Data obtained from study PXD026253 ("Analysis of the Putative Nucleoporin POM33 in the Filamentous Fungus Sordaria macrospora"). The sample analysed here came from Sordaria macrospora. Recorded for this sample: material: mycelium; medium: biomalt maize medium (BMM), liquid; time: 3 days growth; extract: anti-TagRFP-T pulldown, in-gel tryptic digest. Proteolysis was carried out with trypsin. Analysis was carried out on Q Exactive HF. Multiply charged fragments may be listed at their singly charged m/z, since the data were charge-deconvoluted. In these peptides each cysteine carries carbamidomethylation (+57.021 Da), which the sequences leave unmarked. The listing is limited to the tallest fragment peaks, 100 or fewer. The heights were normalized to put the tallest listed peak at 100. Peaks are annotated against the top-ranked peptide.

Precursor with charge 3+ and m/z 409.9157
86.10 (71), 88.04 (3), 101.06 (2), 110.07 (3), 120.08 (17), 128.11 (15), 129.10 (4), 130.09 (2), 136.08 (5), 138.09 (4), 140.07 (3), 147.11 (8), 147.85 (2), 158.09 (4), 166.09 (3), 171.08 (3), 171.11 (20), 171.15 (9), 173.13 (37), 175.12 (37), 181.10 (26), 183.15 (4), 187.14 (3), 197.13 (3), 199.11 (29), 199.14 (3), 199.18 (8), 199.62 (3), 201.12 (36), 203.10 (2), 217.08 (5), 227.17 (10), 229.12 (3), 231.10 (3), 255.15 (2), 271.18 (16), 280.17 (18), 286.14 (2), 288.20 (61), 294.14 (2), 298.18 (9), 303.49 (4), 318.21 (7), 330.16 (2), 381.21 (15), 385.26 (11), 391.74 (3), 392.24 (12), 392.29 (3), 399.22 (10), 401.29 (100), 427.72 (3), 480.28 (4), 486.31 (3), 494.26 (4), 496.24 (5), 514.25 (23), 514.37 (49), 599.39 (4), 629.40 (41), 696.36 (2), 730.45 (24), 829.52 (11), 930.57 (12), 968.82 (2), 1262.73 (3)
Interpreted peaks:
| m/z | ion |
|---|---|
| 175.12 | y1 +R |
| 288.20 | y2 +I |
| 401.29 | y3 +I |
| 514.37 | y4 +I |
| 629.40 | y5 +D |
| 730.45 | y6 +T |
| 829.52 | y7 +V |
| 930.57 | y8 +T |
| 201.12 | b2 +VT |
| 298.18 | b3 +P |
| 399.22 | b4 +T |
| 158.09 | y1-NH3 |
| 271.18 | y2-NH3 |
| 280.17 | b3-H2O |
| 381.21 | b4-H2O |
| 480.28 | b5-H2O |
| 696.36 | b7-H2O |
| 173.13 | a2 |
| 171.11 | TP-CO internal |
| 181.10 | TP-H2O internal |
| 199.11 | TP internal |
| 199.18 | II-CO internal |
| 217.08 | TD internal |
| 227.17 | II internal |
| 229.12 | DI internal |
| 330.16 | TDI internal |
| 514.25 | PTVTD internal |
| 86.10 | L/I immonium |
| 88.04 | D immonium |
First choice: VTPTVTDIIIR
Posterior probability: 0.99
Other possibilities: none in contention
Matched intensity: 80%
Bonds covered: 9 of 10
Precursor neutral mass: 1226.725 Da
Order not shown by the fragments: V1-T2